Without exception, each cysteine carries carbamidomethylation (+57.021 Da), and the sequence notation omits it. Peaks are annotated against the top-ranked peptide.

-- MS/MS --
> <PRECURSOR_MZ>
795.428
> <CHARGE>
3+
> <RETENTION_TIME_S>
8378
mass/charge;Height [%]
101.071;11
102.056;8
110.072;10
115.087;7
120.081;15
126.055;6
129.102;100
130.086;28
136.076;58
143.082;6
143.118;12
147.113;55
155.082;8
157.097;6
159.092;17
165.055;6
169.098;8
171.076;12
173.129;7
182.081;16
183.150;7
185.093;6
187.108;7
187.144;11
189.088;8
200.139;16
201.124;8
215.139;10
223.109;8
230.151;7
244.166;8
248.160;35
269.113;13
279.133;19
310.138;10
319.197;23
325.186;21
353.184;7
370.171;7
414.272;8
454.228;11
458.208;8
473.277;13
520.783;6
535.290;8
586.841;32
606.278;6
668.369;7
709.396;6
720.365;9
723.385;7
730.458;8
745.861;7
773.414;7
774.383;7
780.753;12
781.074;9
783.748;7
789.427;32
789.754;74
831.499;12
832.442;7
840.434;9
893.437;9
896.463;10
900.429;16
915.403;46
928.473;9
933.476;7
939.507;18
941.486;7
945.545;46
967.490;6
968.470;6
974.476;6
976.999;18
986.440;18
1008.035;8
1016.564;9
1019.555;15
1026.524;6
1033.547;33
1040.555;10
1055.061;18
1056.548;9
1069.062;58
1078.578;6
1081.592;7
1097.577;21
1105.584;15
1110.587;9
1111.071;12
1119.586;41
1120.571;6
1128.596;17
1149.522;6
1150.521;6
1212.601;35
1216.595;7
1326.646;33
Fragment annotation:
- y1, 147.113
- y2, 248.160
- y3, 319.197
- y7, 730.458
- y8, 831.499
- y9, 945.545
- y9²⁺, 473.277
- y11²⁺, 586.841
- y14²⁺, 723.385
- b4, 353.184
- b5, 454.228
- b7, 709.396
- b8, 840.434
- b9, 939.507
- b10, 1040.555
- b10²⁺, 520.783
- b11, 1097.577
- b12, 1212.601
- b13, 1326.646
- b14²⁺, 720.365
- b18²⁺, 941.486
- b19²⁺, 976.999
- b20²⁺, 1033.547
- b21²⁺, 1069.062
- b22²⁺, 1119.586
- y1-H2O, 129.102
- y1-NH3, 130.086
- y2-H2O, 230.151
- y4-H2O, 414.272
- y19-NH3²⁺, 1008.035
- y22-NH3²⁺, 1128.596
- b6-H2O, 535.290
- b22-H2O²⁺, 1110.587
- b22-NH3²⁺, 1111.071
- a2, 155.082
- a4, 325.186
- precursor-H2O³⁺, 789.427
- precursor-NH3³⁺, 789.754
- int TV-CO, 173.129
- int IT-CO, 187.144
- int TV, 201.124
- int IT, 215.139
- imm. Q, 101.071
Leading candidate: [Gln->pyro-Glu]-QAGITVRMVTGDNINTARAIATK, probability 99%
PTMs: cyclisation to pyroglutamate on the N-terminus
Elemental formula: C100H174N32O33S
Theoretical neutral mass: 2383.2642 Da
Share of listed intensity explained: 60%
Backbone bonds with an ion: 17 of 22
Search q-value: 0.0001
Protein match: Plasma membrane calcium-transporting ATPase 4 (ATP2B4, P23634)
Taxon: Homo sapiens

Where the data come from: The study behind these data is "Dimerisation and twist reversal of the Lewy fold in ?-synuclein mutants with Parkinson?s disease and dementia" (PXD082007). Species of origin: Homo sapiens. Sample details: material: brain; extract: sarkosyl-insoluble fraction; method: label-free LC-MS/MS, Q Exactive Plus. Proteolytic enzyme: trypsin. The fragments were produced by HCD.